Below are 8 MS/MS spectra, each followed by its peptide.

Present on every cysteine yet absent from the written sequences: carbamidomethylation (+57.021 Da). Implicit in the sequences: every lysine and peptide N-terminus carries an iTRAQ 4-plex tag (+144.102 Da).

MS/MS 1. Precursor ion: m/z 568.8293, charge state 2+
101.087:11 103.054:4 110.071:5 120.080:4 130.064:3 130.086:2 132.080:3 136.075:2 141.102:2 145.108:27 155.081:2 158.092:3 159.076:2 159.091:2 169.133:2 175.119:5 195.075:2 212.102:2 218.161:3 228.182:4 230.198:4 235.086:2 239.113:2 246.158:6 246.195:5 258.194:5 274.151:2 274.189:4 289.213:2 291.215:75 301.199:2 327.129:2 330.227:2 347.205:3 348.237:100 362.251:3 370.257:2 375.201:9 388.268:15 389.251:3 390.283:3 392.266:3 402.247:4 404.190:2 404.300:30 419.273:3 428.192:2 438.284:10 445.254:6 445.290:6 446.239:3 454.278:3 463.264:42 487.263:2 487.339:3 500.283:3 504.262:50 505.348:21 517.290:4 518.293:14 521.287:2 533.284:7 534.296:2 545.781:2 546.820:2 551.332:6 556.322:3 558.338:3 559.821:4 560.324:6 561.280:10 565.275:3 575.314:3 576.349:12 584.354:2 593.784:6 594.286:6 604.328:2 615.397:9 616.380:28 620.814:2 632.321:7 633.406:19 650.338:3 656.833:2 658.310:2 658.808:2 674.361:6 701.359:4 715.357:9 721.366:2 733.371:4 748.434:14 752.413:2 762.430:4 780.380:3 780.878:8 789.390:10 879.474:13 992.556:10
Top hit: IMDQTLK, 0.99
Modified residues: only the fixed ones
Precursor error: -6.5 ppm
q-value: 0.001
Neutral mass: 1135.644 Da
Fragment ions:
- tag ion, 145.108
- a1, 230.198
- b1, 258.194
- y1-NH3, 274.189
- y1, 291.215
- y2, 404.300
- y3-H2O, 487.339
- b3, 504.262
- y3, 505.348
- p-NH3^2, 560.324
- a4, 604.328
- y4-H2O, 615.397
- y4-NH3, 616.380
- b4, 632.321
- y4, 633.406
- b5-H2O, 715.357
- b5, 733.371
- y5, 748.434
- y6, 879.474

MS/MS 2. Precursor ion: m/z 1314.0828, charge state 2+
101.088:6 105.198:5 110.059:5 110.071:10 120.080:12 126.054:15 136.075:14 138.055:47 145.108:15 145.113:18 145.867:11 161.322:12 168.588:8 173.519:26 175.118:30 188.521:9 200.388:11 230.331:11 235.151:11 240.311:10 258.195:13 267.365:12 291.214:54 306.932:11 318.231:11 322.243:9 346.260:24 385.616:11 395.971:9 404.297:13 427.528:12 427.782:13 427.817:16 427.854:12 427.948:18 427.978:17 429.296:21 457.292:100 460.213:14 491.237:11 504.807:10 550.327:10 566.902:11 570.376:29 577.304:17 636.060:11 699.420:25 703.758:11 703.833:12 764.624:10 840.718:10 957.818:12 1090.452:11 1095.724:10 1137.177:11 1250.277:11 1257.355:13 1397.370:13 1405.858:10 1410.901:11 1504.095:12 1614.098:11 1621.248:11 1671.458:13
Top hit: IAQLEEELEEEQGNM[+15.9949]EAM[+15.9949]SDR, 0.90
Modified residues: oxidation on M15 and oxidation on M18
Precursor error: +0.5 ppm
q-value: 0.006
Species: Homo sapiens
Neutral mass: 2626.151 Da
Fragment ions:
- y1, 175.118
- b1, 258.195
- a3, 429.296
- b3, 457.292
- b4, 570.376
- b5, 699.420

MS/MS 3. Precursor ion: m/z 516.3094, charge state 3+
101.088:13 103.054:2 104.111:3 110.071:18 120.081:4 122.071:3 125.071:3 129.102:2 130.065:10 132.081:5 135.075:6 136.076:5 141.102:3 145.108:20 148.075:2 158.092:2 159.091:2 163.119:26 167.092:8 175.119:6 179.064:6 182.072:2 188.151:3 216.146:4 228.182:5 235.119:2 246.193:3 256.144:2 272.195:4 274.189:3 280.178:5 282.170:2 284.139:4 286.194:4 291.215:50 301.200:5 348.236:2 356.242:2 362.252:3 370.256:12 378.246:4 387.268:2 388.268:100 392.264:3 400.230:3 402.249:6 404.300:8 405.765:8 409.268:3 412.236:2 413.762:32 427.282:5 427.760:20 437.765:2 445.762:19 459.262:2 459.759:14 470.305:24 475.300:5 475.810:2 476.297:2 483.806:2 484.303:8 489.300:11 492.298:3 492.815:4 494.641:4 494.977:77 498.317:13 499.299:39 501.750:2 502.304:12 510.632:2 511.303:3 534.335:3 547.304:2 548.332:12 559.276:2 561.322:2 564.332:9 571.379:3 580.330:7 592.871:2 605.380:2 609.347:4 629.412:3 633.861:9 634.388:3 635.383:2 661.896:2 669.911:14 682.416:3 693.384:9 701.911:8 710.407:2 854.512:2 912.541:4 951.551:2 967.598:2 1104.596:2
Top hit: AM[+15.9949]KPWIQPK, 0.99
Modified residues: oxidation on M2
Precursor error: -0.2 ppm
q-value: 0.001
Species: Bos taurus
Neutral mass: 1545.906 Da
Fragment ions:
- tag ion, 145.108
- immonium W, 159.091
- a1, 188.151
- b1, 216.146
- y1-NH3, 274.189
- y1, 291.215
- y2-H2O, 370.256
- y2, 388.268
- b5^2, 459.759
- p-CH4SO^3, 494.977
- y3-H2O, 498.317
- y3-NH3, 499.299
- p-NH3^3, 510.632
- b3-CH4SO, 571.379
- b7^2, 580.330
- y7^2, 592.871
- y4, 629.412
- b3, 635.383
- b5-CH4SO, 854.512
- y6, 912.541
- b6-CH4SO, 967.598

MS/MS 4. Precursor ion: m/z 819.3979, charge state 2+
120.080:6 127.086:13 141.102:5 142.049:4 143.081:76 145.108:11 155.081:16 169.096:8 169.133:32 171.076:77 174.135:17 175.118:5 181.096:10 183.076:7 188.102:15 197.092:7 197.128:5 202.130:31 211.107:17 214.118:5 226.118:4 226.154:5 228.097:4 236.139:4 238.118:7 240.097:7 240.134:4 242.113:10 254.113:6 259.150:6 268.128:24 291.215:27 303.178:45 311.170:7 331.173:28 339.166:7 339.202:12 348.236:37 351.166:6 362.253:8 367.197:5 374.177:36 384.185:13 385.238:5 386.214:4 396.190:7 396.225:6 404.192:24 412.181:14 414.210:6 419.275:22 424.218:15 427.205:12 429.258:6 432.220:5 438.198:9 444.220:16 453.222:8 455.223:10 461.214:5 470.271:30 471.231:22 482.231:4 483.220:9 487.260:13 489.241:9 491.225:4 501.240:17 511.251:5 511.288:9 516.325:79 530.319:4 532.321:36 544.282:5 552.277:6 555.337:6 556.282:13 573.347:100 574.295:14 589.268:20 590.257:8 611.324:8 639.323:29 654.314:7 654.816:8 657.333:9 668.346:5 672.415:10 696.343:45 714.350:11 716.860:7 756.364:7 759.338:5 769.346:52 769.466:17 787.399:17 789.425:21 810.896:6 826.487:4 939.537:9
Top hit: NDLSPTTVM[+15.9949]SEGAR, 0.90
Modified residues: oxidation on M9
Precursor error: -2.2 ppm
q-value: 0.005
Species: Homo sapiens
Neutral mass: 1636.781 Da
Fragment ions:
- tag ion, 145.108
- y1, 175.118
- b1, 259.150
- y3, 303.178
- b2, 374.177
- y4-H2O, 414.210
- y4, 432.220
- b3, 487.260
- y5-H2O, 501.240
- b4-H2O, 556.282
- b4, 574.295
- b5-NH3, 654.314
- p-CH4SO^2, 787.399
- p-NH3^2, 810.896

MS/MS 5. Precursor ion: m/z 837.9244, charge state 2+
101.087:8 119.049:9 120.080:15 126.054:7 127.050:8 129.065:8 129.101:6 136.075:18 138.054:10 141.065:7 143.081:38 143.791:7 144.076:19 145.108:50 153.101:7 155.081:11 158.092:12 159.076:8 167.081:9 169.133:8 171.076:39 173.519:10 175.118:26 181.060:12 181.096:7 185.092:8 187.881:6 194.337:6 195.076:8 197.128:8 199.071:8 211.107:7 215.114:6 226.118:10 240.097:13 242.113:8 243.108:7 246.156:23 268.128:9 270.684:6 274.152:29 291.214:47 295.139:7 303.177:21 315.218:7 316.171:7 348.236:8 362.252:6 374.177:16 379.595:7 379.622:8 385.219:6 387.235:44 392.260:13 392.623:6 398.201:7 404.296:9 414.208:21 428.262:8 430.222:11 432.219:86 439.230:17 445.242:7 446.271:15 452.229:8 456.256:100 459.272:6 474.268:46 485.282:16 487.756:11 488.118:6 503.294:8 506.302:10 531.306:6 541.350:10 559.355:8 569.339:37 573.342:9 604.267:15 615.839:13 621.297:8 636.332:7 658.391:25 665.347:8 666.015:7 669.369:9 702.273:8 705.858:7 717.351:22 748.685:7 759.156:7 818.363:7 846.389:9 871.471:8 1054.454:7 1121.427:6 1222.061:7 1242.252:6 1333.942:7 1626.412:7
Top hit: ELSLAGNELGDEGAR, 0.99
Modified residues: only the fixed ones
Precursor error: +0.0 ppm
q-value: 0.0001
Species: Homo sapiens
Neutral mass: 1673.834 Da
Fragment ions:
- tag ion, 145.108
- y1-NH3, 158.092
- y1, 175.118
- int(AGN), 243.108
- y2, 246.156
- b1, 274.152
- y3, 303.177
- b2, 387.235
- y4-H2O, 414.208
- y4, 432.219
- a3, 446.271
- b3-H2O, 456.256
- b3, 474.268
- b4-H2O, 569.339
- y6, 604.267
- b5, 658.391
- y7, 717.351
- y8, 846.389

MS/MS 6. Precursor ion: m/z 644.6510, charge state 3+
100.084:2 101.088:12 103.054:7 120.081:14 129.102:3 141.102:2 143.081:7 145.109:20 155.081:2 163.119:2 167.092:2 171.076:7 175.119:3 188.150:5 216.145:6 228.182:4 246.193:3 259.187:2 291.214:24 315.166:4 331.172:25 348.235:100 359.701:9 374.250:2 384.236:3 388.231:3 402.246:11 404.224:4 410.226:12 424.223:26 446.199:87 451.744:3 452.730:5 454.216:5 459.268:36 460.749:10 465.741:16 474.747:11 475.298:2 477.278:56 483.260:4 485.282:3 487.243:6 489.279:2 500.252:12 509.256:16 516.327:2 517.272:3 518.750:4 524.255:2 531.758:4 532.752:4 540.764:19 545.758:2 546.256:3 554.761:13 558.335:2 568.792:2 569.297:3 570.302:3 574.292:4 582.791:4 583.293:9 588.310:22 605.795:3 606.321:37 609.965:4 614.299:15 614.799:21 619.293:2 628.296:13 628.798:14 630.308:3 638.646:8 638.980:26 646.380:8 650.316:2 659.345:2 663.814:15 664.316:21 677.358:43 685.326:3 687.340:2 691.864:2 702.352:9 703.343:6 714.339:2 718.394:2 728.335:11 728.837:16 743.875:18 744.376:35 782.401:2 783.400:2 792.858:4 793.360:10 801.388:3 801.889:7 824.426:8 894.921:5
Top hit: ADDKETCFAEEGK, 0.99
Modified residues: only the fixed ones
Precursor error: +0.2 ppm
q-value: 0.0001
Species: Homo sapiens
Neutral mass: 1930.931 Da
Fragment ions:
- immonium F, 120.081
- tag ion, 145.109
- a1, 188.150
- b1, 216.145
- y1, 291.214
- b2, 331.172
- y2, 348.235
- b4^2, 359.701
- int(KE-CO), 374.250
- int(KE-H2O), 384.236
- int(DK), 388.231
- int(KE), 402.246
- b5^2, 424.223
- b3, 446.199
- y3-H2O, 459.268
- b6-H2O^2, 465.741
- b6^2, 474.747
- y3, 477.278
- int(DKE), 517.272
- b7-H2O^2, 545.758
- b7^2, 554.761
- y4-H2O, 588.310
- y4, 606.321
- b8-H2O^2, 619.293
- b8^2, 628.296
- b8^2+i, 628.798
- p-H2O^3, 638.646
- p-NH3^3, 638.980
- y5-H2O, 659.345
- b9^2, 663.814
- b9^2+i, 664.316
- y5, 677.358
- b4, 718.394
- b10^2, 728.335
- b10^2+i, 728.837
- y10^2, 743.875
- b11^2, 792.858
- y11^2, 801.388
- y6, 824.426

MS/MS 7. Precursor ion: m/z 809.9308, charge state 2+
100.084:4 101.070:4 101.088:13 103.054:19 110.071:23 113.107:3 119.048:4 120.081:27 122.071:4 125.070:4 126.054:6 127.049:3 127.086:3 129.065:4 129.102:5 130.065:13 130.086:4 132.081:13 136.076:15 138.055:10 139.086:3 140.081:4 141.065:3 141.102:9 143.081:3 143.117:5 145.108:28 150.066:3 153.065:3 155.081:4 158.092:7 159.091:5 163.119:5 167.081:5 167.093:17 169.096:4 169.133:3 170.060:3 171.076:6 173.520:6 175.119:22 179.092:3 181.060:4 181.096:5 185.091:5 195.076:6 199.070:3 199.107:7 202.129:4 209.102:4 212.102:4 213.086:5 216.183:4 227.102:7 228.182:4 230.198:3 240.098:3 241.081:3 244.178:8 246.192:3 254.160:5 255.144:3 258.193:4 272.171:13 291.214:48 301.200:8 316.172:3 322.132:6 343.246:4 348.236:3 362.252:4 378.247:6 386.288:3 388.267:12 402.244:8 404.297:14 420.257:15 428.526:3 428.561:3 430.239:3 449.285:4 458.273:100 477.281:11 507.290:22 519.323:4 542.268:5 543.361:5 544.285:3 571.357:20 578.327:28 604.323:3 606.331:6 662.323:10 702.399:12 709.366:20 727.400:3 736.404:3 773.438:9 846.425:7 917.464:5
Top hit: VVDLMAHMASKE, 0.99
Modified residues: only the fixed ones
Precursor error: +0.5 ppm
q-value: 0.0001
Species: Homo sapiens
Neutral mass: 1617.847 Da
Fragment ions:
- immonium H, 110.071
- tag ion, 145.108
- a1, 216.183
- b1, 244.178
- int(LMA), 316.172
- b2, 343.246
- y2-H2O, 402.244
- y2, 420.257
- b3, 458.273
- y3, 507.290
- a4, 543.361
- b4, 571.357
- y4, 578.327
- b5, 702.399
- y5, 709.366
- b11-H2O^2, 727.400
- b11^2, 736.404
- b6, 773.438
- y6, 846.425
- y7, 917.464

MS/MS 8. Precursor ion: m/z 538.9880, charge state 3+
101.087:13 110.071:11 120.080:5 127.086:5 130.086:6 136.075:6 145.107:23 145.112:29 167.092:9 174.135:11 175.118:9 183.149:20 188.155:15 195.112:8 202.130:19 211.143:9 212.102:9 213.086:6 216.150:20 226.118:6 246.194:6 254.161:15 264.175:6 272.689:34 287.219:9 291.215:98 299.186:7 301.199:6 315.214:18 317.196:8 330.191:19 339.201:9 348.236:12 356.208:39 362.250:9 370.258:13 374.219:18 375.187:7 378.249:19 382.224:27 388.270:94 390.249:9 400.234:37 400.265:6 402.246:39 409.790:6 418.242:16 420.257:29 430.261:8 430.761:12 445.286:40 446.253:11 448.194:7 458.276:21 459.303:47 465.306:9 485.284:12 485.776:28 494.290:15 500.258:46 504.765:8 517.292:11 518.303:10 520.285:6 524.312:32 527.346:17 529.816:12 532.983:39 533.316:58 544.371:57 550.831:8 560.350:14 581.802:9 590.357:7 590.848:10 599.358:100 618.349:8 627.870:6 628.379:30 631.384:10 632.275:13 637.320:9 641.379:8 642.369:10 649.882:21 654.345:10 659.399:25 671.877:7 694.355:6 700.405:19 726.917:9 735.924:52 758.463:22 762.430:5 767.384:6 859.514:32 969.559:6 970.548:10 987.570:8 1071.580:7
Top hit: ATTPLQTVDRPK, 0.99
Modified residues: only the fixed ones
Precursor error: +4.8 ppm
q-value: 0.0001
Neutral mass: 1613.942 Da
Fragment ions:
- int(PL-CO), 183.149
- a1, 188.155
- int(PL), 211.143
- b1, 216.150
- int(RP), 254.161
- y3-NH3^2, 264.175
- y3^2, 272.689
- y1, 291.215
- b2-H2O, 299.186
- b2, 317.196
- int(PLQ), 339.201
- y2-H2O, 370.258
- y2, 388.270
- a3, 390.249
- b3-H2O, 400.234
- b3, 418.242
- y6^2, 430.261
- y7-H2O^2, 485.284
- y7-NH3^2, 485.776
- y7^2, 494.290
- y3-NH3, 527.346
- p-H2O^3, 532.983
- p-NH3^3, 533.316
- y3, 544.371
- y8^2, 550.831
- y9-H2O^2, 590.357
- y9-NH3^2, 590.848
- y9^2, 599.358
- b5, 628.379
- y4-H2O, 641.379
- y4-NH3, 642.369
- y10^2, 649.882
- int(PLQTVD), 654.345
- y4, 659.399
- y11^2, 700.405
- y5, 758.463
- y6, 859.514
- y7-H2O, 969.559
- y7-NH3, 970.548
- y7, 987.570
- b9, 1071.580

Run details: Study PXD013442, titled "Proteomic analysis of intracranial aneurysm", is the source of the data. The specimen is from Homo sapiens. The study examines the proteomic basis of intracranial aneurysm formation, rupture and subsequent cerebral vasospasm. Pooled brain vessel tissue and serum from three patient subgroups with intracranial aneurysm and a control group without cerebrovascular disorder were compared by iTRAQ labelling, with each run holding all four groups. Sample conditions: material: brain vessel tissue; groups in itraq mix: control and three intracranial aneurysm subgroups (pooled). Digestion was done with trypsin. Fragmentation by HCD; spectra measured on LTQ Orbitrap.